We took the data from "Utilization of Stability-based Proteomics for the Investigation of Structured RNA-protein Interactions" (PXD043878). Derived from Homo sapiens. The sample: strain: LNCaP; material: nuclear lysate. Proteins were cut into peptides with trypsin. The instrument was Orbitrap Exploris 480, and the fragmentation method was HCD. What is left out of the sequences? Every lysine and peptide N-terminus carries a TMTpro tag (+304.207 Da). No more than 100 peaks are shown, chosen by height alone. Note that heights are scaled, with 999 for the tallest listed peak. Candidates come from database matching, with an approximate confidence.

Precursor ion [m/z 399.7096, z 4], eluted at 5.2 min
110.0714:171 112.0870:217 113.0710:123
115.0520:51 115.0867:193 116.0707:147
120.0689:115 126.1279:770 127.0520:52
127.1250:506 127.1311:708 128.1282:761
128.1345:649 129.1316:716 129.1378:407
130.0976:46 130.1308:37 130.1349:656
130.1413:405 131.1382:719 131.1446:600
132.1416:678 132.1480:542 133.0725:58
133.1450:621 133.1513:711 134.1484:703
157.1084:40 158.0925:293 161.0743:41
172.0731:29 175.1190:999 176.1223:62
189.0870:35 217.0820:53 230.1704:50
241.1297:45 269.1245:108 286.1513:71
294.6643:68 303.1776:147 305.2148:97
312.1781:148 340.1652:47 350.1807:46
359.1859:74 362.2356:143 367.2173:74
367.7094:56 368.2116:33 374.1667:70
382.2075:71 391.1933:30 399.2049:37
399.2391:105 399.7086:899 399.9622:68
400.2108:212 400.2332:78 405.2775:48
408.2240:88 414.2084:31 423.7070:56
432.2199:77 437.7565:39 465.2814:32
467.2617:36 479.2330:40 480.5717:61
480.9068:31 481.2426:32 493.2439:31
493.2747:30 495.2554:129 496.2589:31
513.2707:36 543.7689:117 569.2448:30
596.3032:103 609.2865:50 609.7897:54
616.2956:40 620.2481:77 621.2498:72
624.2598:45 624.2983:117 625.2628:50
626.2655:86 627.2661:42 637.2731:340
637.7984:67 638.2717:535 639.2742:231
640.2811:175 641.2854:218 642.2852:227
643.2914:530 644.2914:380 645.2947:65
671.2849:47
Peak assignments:
mz,ion
175.1190,y1 +R
303.1776,y2 +Q
432.2199,y3 +E
294.6643,y4 2+ +R
359.1859,y5 2+ +E
423.7070,y6 2+ +E
362.2356,b1 +G
493.2747,b2 +M
157.1084,y1-H2O
158.0925,y1-NH3
286.1513,y2-NH3
414.2084,y3-H2O
350.1807,y5-H2O 2+
493.2439,y7-NH3 2+
543.7689,y8-NH3 2+
609.2865,y9-NH3 2+
465.2814,a2
399.7086,parent 4+
112.0870,R-NH3 immonium
305.2148,tag ion
126.1279,reporter
127.1250,reporter
127.1311,reporter
128.1282,reporter
128.1345,reporter
129.1316,reporter
129.1378,reporter
130.1308,reporter
130.1349,reporter
130.1413,reporter
131.1382,reporter
131.1446,reporter
132.1416,reporter
132.1480,reporter
133.1450,reporter
133.1513,reporter
134.1484,reporter
176.1223,y1 isotope
399.9622,parent 4+ isotope
609.7897,y9-NH3 2+ isotope
ID: GMTREEREQR
Assignment confidence: 0.99
Mods: only the fixed ones; Error: -4.8 ppm; Share of listed intensity explained: 69%; Bonds covered: 8 of 9; From protein: Protein IWS1 homolog (IWS1, Q96ST2); Residues whose order the peaks leave open: T3-R4